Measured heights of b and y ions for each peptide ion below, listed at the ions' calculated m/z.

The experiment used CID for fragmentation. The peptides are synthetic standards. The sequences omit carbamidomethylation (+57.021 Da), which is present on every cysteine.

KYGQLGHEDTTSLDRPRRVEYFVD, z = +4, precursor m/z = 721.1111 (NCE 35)
233.113  0.013 y2
239.126  0.003 b4^2
262.142  0.012 b7^3
292.166  0.041 b2
295.668  0.002 b5^2
305.156  0.003 b8^3
324.179  0.012 b6^2
343.498  0.003 b9^3
349.187  0.050 b3
377.181  0.005 b10^3
380.182  0.013 y3
392.709  0.127 b7^2
394.208  0.018 y9^3
446.242  0.566 y10^3
457.230  0.098 b8^2
464.232  0.008 y7^2
477.246  0.011 b4
477.569  0.011 b13^3
484.585  0.010 y11^3
514.743  0.120 b9^2
515.911  0.041 b14^3
522.279  0.017 y12^3
542.283  0.034 y8^2
543.245  0.046 y4
565.267  0.046 b10^2
590.330  0.070 b5
600.295  0.036 b16^3
615.791  0.080 b11^2
647.351  0.125 b6
652.329  0.070 b17^3
659.307  0.100 b12^2
668.860  0.434 y10^2
672.288  0.060 y5
700.012  0.127 y17^3
704.363  0.078 b18^3
726.373  0.061 y11^2
737.386  0.096 b19^3
745.698  0.195 y18^3
764.705  0.462 y19^3
771.356  0.017 y6
773.363  0.266 b14^2
780.400  0.170 b20^3
782.915  0.054 y12^2
784.410  0.097 b7
802.400  0.342 y20^3
826.431  1.000 y13^2
845.086  0.075 y21^3
851.413  0.029 b15^2
876.955  0.140 y14^2
883.777  0.103 b22^3
913.453  0.936 b8
916.800  0.110 b23^3
927.457  0.509 y7
927.479  0.509 y15^2
977.990  0.016 b17^2
984.992  0.360 y16^2
1028.480  0.141 b9
1049.514  0.276 y17^2
1083.558  0.016 y8
1105.575  0.009 b19^2
1118.043  0.081 y18^2
1129.527  0.027 b10
1146.554  0.125 y19^2
1180.611  0.032 y9
1203.096  0.065 y20^2
1230.575  0.005 b11
1251.628  0.001 b21^2
1267.125  0.003 y21^2
1295.636  0.004 y22^2
1317.607  0.003 b12
1325.162  0.001 b22^2
1336.712  0.003 y10
1377.167  0.001 y23^2
1545.718  0.079 b14
1853.950  0.001 y15

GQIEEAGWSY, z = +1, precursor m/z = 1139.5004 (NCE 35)
428.214  0.011 b4
455.193  0.017 y3
512.214  0.011 y4
557.257  0.036 b5
583.251  0.059 y5
628.294  0.107 b6
685.315  0.113 b7
712.294  0.052 y6
841.336  0.055 y7
871.394  1.000 b8
954.420  0.042 y8
958.427  0.546 b9
1082.479  0.001 y9

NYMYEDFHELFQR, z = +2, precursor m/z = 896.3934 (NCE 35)
278.114  0.110 b2
303.178  0.075 y2
409.154  0.386 b3
415.219  0.024 y6^2
450.246  0.302 y3
488.754  0.043 y7^2
546.267  0.051 y8^2
550.711  0.008 b8^2
563.330  0.446 y4
572.217  0.070 b4
610.788  0.048 y9^2
615.232  0.008 b9^2
671.774  0.016 b10^2
692.320  1.000 y10^2
692.373  1.000 y5
701.260  0.065 b5
745.308  0.020 b11^2
757.840  0.999 y11^2
809.338  0.036 b12^2
816.287  0.097 b6
829.432  0.723 y6
839.372  0.298 y12^2
963.355  0.052 b7
976.500  0.682 y7
1091.527  0.695 y8
1100.414  0.300 b8
1220.569  0.675 y9
1229.457  0.359 b9
1342.541  0.261 b10
1383.633  0.679 y10
1489.609  0.176 b11
1514.673  0.260 y11
1617.668  0.092 b12
1677.737  0.001 y12

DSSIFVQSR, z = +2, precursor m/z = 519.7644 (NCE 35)
175.119  0.035 y1
203.066  0.031 b2
245.143  0.004 y4^2
262.151  0.097 y2
290.098  0.048 b3
318.677  0.014 y5^2
375.219  0.065 y6^2
390.210  0.233 y3
403.182  0.188 b4
418.735  0.073 y7^2
489.278  0.306 y4
550.251  0.126 b5
636.346  1.000 y5
649.319  0.106 b6
749.430  0.120 y6
777.378  0.044 b7
836.462  0.093 y7
864.410  0.024 b8
923.495  0.001 y8

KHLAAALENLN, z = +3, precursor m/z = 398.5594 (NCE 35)
133.061  0.253 y1
190.126  0.001 b3^2
225.645  0.018 b4^2
246.145  0.033 y2
261.163  0.016 b5^2
266.161  0.006 b2
353.224  0.094 b7^2
360.188  0.012 y3
379.245  0.034 b3
450.282  0.011 b4
474.767  0.562 b9^2
489.230  0.017 y4
521.319  0.012 b5
531.309  1.000 b10^2
592.357  0.009 b6
602.314  0.004 y5
673.352  0.001 y6
705.441  0.006 b7
744.389  0.001 y7
815.426  0.001 y8
834.483  0.004 b8
948.526  0.011 b9

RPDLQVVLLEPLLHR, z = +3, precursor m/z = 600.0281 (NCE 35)
175.119  0.021 y1
185.098  0.006 b3^2
213.135  0.010 y3^2
254.161  0.016 b2
305.669  0.021 b5^2
312.178  0.062 y2
318.203  0.169 y5^2
355.203  0.131 b6^2
369.188  0.030 b3
382.724  0.022 y6^2
404.737  0.298 b7^2
425.262  0.086 y3
439.266  0.071 y7^2
461.279  0.472 b8^2
482.272  0.029 b4
517.821  0.201 b9^2
538.346  0.084 y4
545.343  0.091 y9^2
582.343  0.228 b10^2
610.331  0.114 b5
630.869  0.020 b11^2
635.399  1.000 y5
658.906  0.017 y11^2
687.411  0.035 b12^2
709.399  0.259 b6
715.448  0.048 y12^2
743.953  0.028 b13^2
764.441  0.466 y6
772.962  0.347 y13^2
808.468  0.382 b7
812.483  0.106 b14^2
821.488  0.193 y14^2
877.525  0.267 y7
921.552  0.317 b8
990.609  0.122 y8
1034.636  0.084 b9
1089.678  0.018 y9
1163.678  0.098 b10
1188.746  0.003 y10
1373.815  0.002 b12
1486.899  0.003 b13